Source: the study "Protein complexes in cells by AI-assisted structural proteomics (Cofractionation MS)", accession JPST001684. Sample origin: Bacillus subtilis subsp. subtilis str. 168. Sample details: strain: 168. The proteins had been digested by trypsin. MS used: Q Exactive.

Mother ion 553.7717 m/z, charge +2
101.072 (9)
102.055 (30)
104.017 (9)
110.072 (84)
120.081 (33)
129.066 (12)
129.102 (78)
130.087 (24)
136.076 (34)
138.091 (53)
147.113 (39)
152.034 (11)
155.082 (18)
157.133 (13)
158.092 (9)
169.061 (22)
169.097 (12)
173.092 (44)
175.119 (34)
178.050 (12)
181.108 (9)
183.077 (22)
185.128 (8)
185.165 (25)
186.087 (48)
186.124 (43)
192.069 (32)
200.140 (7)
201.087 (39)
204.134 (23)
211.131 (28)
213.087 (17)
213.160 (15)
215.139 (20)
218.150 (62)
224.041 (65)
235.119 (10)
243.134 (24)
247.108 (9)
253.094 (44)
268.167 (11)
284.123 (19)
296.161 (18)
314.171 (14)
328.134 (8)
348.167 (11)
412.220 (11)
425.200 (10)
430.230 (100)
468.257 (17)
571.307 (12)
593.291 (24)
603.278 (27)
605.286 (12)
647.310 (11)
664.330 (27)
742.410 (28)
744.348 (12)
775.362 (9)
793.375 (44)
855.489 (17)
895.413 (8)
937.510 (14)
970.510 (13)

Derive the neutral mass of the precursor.
Applying (m/z − 1.00728) × 2 yields 1105.529 Da.

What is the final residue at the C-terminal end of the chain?
K, that is, lysine.

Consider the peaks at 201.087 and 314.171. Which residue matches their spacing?
It works out to 113.084, which fits leucine or isoleucine (L/I) (residue mass 113.084).

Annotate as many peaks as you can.
y1 at 147.113; y2 at 218.150; y4 at 430.230; y5 at 593.291; y6 at 664.330; y7 at 793.375; b2 at 201.087; b3 at 314.171; y1-H2O at 129.102; y1-NH3 at 130.087; y2-H2O at 200.140; y4-H2O at 412.220; y6-NH3 at 647.310; y7-H2O at 775.362; b2-H2O at 183.077; b3-H2O at 296.161; b4-H2O at 425.200; a1 at 102.055; a2 at 173.092; int. PDA at 284.123; Y immonium at 136.076

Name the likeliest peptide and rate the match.
#1 EALEAYPDAK (confident, 99%)